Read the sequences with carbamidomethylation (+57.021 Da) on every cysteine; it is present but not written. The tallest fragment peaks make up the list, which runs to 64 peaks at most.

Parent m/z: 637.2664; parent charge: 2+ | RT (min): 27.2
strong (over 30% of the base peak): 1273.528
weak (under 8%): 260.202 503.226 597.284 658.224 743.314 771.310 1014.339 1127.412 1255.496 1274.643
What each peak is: 260.202 y2; 503.226 y3; 658.224 b4; 743.314 a5; 771.310 b5; 1014.339 b6; 1127.412 b7; 1273.528 prec
ID: RY[Phospho]EEIY[Phospho]LK, firm
Modifications: phosphorylation on Y2 and phosphorylation on Y6
Molecular formula: C52H82N12O21P2
Mass error: -0.8 ppm
Matched intensity: 96%
Backbone bonds with an ion: 4 of 7
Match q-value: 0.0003
Protein's organism: Homo sapiens
Neutral mass: 1272.518 Da

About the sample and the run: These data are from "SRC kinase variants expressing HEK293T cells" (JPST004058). Source species: Homo sapiens. The sample: strain: HEK293T; material: cell lysate; extract: TiO2 phosphopeptide enrichment. Enzymatic digestion was performed using trypsin.